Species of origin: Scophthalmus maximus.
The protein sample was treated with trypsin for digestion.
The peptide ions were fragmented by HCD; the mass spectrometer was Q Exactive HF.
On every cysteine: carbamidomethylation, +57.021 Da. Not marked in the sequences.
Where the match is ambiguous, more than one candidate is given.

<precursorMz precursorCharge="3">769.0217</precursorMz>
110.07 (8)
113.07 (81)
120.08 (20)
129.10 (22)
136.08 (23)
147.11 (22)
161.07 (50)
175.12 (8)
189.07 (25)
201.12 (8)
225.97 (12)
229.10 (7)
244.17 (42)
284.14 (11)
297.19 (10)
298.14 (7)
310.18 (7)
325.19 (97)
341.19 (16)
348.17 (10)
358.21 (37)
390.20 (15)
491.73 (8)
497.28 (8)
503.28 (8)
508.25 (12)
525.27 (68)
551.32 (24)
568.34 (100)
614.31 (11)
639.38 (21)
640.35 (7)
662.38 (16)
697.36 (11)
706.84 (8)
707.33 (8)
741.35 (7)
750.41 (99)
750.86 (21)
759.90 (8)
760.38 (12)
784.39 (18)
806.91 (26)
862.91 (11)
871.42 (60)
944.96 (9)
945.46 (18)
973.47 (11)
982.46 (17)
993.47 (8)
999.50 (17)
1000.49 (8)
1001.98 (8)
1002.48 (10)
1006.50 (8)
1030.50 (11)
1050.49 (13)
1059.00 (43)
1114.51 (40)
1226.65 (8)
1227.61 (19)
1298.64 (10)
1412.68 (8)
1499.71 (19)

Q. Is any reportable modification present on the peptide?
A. None.

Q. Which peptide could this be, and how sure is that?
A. GMGGGGFELSNALDQSSGHLNEK
Confidence in the match: 0.99

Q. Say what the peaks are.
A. 871.42 -> y8, 161.07 -> a2, 1059.00 -> y21++, 1114.51 -> y10, 806.91 -> y15++, 189.07 -> b2, 129.10 -> y1-H2O, 147.11 -> y1, 120.08 -> F immonium, 1227.61 -> y11, 1499.71 -> y14, 945.46 -> y17++ isotope, 784.39 -> y7, 999.50 -> y9, 982.46 -> y9-NH3, 390.20 -> y3, 1050.49 -> y21-NH3++, 697.36 -> y6, 1030.50 -> y20++, 614.31 -> y11++, 862.91 -> y16-NH3++, 973.47 -> y18++, 1298.64 -> y12, 944.96 -> y17++, 1412.68 -> y13, 706.84 -> y13++, 491.73 -> y9-NH3++, 993.47 -> y19-NH3++, 110.07 -> H immonium, 503.28 -> y4, 1001.98 -> y19++, 229.10 -> int GGGG, 640.35 -> y5, 741.35 -> y14-H2O++

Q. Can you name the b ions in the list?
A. b2.

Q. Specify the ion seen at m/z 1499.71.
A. The signal at m/z 1499.71 is annotated y14: the last 14 residues (SNALDQSSGHLNEK), charge 1+.

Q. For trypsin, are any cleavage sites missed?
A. No, none.

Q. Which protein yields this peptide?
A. Putative keratin type I cytoskeletal 14-like (SMAX5B_001895, A0A2U9BRX5), residues 414 to 436 (other genes whose proteins hold it: 1).